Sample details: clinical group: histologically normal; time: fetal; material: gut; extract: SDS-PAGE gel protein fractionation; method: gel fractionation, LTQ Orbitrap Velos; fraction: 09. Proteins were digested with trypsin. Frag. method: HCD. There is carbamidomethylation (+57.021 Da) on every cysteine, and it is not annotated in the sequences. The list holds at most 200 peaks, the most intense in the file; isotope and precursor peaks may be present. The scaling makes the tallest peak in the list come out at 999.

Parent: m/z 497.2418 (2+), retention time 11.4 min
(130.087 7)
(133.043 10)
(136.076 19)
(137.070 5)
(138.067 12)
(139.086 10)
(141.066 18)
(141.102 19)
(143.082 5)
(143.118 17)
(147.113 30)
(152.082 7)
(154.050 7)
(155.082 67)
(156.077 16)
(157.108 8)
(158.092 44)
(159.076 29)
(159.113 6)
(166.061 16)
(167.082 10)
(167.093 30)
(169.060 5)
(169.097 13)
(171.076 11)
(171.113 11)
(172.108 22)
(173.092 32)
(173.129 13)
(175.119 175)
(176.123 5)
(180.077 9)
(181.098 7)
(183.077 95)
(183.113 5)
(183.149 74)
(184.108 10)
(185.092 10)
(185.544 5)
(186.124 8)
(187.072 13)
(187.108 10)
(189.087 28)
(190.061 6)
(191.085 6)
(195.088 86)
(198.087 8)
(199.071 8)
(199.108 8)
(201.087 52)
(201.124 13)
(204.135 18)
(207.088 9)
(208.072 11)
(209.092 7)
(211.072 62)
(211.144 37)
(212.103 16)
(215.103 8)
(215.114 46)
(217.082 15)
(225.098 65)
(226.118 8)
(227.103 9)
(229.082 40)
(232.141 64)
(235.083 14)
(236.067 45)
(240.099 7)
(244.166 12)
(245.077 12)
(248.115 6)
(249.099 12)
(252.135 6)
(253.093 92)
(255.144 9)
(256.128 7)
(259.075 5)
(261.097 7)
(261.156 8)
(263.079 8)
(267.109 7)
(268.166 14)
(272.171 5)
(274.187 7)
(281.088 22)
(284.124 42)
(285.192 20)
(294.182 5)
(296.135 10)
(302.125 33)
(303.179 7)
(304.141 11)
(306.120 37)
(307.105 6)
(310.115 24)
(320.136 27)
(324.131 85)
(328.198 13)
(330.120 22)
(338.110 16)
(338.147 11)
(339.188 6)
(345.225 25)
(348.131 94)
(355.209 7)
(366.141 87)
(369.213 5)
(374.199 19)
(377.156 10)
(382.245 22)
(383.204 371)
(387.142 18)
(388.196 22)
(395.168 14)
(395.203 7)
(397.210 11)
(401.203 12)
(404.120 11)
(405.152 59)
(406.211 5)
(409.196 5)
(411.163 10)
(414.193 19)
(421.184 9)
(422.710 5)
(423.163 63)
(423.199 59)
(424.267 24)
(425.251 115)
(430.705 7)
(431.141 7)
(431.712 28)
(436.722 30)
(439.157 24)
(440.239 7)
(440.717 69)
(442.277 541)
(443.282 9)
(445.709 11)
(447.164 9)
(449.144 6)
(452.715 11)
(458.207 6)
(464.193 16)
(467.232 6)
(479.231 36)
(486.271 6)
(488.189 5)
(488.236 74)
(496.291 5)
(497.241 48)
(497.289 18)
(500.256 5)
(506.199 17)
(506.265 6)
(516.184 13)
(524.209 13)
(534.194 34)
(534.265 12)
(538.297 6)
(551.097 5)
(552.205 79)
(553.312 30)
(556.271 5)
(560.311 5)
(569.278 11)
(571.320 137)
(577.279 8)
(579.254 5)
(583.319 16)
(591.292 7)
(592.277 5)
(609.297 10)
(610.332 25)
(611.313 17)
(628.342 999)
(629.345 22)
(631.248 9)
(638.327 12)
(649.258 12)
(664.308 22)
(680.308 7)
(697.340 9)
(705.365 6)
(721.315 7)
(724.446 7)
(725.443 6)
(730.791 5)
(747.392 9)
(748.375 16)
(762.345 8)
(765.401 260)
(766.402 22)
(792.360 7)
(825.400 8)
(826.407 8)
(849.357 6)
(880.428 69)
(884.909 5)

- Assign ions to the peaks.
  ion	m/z
y1 +R	175.119
y2 +G	232.141
y3 +I	345.225
y4 +P	442.277
y5 +E	571.320
y6 +G	628.342
y7 +H	765.401
y7(2+)	383.204
y8 +D	880.428
y8(2+)	440.717
b2 +[+42.0106]-AD	229.082
b3 +H	366.141
b4 +G	423.163
b5 +E	552.205
b6 +P	649.258
b7 +I	762.345
y1-18	157.108
y1-17	158.092
y2-17	215.114
y3-17	328.198
y4-18	424.267
y4-17	425.251
y5-18	553.312
y6-18	610.332
y6-17	611.313
y7-18	747.392
y7-17	748.375
y7-18(2+)	374.199
y8-18(2+)	431.712
b2-18	211.072
b3-18	348.131
b4-18	405.152
b5-18	534.194
b6-18	631.248
a2	201.087
a3	338.147
a4	395.168
a5	524.209
parent-18(2+)	488.236
parent(2+)	497.241
internal IG-28	143.118
internal GE-28	159.076
internal HG-28	167.093
internal GE-18	169.060
internal IG	171.113
internal PI-28	183.149
internal GE	187.072
internal HG	195.088
internal EP-28	199.108
internal EP-18	209.092
internal PI	211.144
internal DH-28	225.098
internal EP	227.103
internal DH	253.093
internal PIG	268.166
internal GEP	284.124
internal HGE-18	306.120
internal DHG	310.115
internal HGE	324.131
internal GEPI	397.210
internal HGEP	421.184
internal DHGE	439.157
y1+i	176.123
y4+i	443.282
y6+i	629.345
y7+i	766.402

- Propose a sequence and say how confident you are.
  [+42.0106]-ADHGEPIGR 99%

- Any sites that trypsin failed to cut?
  No missed cleavages.

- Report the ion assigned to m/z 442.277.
  mz=442.277; ion=y4; description=the last 4 residues (PIGR), charge 1+

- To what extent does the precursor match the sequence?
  +1.5 ppm, based on a calculated m/z of 497.2411.

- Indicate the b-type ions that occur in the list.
  b2, b3, b4, b5, b6 and b7.